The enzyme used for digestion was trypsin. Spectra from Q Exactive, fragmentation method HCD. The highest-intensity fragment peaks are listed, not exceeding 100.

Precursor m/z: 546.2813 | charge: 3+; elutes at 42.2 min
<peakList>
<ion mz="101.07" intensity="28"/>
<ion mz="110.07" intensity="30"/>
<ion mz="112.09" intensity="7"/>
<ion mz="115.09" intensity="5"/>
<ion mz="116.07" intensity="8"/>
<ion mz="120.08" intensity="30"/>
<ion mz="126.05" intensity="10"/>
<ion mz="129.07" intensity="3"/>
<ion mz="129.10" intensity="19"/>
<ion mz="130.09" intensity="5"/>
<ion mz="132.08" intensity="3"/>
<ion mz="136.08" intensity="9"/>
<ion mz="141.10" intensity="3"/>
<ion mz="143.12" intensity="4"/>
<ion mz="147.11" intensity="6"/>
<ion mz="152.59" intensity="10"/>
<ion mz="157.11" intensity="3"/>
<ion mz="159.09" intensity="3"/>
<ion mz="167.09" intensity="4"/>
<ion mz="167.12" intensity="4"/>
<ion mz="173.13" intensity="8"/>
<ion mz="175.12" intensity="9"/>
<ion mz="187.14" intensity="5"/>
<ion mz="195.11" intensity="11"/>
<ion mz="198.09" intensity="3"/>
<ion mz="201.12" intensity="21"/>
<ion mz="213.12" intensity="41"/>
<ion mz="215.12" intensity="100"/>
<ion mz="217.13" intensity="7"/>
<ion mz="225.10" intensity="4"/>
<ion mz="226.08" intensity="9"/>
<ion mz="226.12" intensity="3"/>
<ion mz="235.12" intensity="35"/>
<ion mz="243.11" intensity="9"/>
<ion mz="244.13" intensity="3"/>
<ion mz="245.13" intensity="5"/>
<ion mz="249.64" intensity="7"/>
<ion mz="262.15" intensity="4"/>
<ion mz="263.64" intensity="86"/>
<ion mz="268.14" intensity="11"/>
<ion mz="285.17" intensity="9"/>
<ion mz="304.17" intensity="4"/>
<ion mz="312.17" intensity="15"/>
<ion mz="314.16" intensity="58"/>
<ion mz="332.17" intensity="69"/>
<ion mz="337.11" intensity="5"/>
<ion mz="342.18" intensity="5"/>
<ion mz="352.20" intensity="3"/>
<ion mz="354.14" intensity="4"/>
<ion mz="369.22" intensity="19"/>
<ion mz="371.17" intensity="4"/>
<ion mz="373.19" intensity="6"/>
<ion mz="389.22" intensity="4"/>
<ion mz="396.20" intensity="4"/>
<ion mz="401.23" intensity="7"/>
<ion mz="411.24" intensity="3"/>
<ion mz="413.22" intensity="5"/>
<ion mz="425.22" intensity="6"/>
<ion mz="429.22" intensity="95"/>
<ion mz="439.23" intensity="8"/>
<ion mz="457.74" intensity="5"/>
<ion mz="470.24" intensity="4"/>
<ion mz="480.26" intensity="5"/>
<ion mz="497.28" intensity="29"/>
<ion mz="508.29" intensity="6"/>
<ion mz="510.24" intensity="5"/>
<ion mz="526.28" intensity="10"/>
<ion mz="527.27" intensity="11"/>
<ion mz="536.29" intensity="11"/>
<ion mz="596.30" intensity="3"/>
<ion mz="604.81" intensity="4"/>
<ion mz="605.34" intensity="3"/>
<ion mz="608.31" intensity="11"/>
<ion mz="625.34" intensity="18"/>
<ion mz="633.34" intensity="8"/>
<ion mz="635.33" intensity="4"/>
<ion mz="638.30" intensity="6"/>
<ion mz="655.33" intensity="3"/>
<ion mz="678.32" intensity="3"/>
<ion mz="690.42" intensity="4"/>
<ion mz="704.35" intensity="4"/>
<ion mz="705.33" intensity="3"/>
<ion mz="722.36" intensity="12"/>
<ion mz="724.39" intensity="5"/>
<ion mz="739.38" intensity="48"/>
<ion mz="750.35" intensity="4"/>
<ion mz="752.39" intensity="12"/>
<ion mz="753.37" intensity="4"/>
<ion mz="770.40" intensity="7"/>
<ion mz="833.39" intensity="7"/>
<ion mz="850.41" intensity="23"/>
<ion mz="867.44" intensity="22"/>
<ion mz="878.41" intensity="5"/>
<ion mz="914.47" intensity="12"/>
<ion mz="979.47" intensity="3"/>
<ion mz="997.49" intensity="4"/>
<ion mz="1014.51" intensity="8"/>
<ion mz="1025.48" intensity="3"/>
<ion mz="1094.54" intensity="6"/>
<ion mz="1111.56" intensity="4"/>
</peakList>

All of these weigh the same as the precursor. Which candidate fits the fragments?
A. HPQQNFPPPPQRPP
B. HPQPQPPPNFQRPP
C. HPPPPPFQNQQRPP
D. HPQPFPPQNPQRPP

C

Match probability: 99%
Peaks accounted for: 101.07 immonium Q, 110.07 immonium H, 112.09 immonium R-NH3, 116.07 y1, 120.08 immonium F, 195.11 y2-H2O, 213.12 y2, 215.12 b4 2+, 217.13 internal PF-CO, 235.12 b2, 243.11 internal QN, 245.13 internal PF, 263.64 b5 2+, 285.17 internal QR, 312.17 b6 2+, 314.16 b3-H2O, 332.17 b3, 342.18 internal PPF, 352.20 y3-NH3, 369.22 y3, 371.17 internal QNQ, 373.19 internal PFQ, 413.22 internal QQR, 429.22 b4, 439.23 internal PPPF, 480.26 y4-NH3, 497.28 y4, 526.28 b5, 527.27 internal NQQR, 536.29 internal PPPPF, 596.30 y10-NH3 2+, 604.81 y10 2+, 608.31 y5-NH3, 625.34 y5, 633.34 internal PPPPPF, 704.35 b12-NH3 2+, 722.36 y6-NH3, 739.38 y6, 752.39 b7-H2O, 770.40 b7, 850.41 y7-NH3, 867.44 y7, 997.49 y8-NH3, 1014.51 y8, 1094.54 y9-NH3, 1111.56 y9